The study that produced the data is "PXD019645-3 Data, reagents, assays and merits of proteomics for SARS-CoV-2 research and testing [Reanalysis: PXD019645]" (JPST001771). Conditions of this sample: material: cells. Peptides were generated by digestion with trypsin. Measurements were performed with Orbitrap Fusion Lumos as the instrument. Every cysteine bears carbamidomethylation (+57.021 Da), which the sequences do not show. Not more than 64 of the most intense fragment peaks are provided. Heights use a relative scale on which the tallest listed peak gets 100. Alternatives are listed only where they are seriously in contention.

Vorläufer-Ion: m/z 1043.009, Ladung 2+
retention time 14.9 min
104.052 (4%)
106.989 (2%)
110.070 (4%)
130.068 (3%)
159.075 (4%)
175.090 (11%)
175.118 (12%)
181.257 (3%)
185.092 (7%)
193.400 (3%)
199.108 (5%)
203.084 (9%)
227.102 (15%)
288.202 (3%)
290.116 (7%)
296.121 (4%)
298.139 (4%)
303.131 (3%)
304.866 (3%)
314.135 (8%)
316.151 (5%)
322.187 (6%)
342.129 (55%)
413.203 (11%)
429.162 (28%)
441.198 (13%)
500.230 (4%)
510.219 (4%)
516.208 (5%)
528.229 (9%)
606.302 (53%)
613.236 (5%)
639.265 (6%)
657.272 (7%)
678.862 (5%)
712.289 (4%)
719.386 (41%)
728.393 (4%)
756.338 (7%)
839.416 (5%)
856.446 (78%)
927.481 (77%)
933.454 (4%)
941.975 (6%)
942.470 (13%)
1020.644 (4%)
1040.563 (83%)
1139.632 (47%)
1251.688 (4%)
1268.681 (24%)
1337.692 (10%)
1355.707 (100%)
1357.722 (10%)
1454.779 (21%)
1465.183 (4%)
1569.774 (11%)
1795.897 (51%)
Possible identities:
1. MASPEDVSEVLAHIGTCLR (99%)
Molecular formula: C87H145N25O30S2
Bonds covered: 14 of 18
Precursor neutral mass: 2084.003 Da
What each peak is: {"y1": 175.118, "y2": 288.202, "y5": 606.302, "y6": 719.386, "y7": 856.446, "y8": 927.481, "y9": 1040.563, "y10": 1139.632, "y11": 1268.681, "y12": 1355.707, "y13": 1454.779, "y16": 1795.897, "y17++": 941.975, "b2": 203.084, "b3": 290.116, "b5": 516.208, "y7-NH3": 839.416, "y12-H2O": 1337.692, "y17-NH3++": 933.454, "b7-H2O": 712.289, "a2": 175.090, "internal-AS": 159.075, "internal-SP": 185.092, "internal-PE-CO": 199.108, "internal-PE": 227.102, "internal-SPE-H2O": 296.121, "internal-VSE-H2O": 298.139, "internal-SPE": 314.135, "internal-VSE": 316.151, "internal-LAH": 322.187, "internal-PED": 342.129, "internal-SPED": 429.162, "internal-PEDV": 441.198, "internal-PEDVS": 528.229, "internal-PEDVSE": 657.272, "imm M": 104.052, "imm H": 110.070}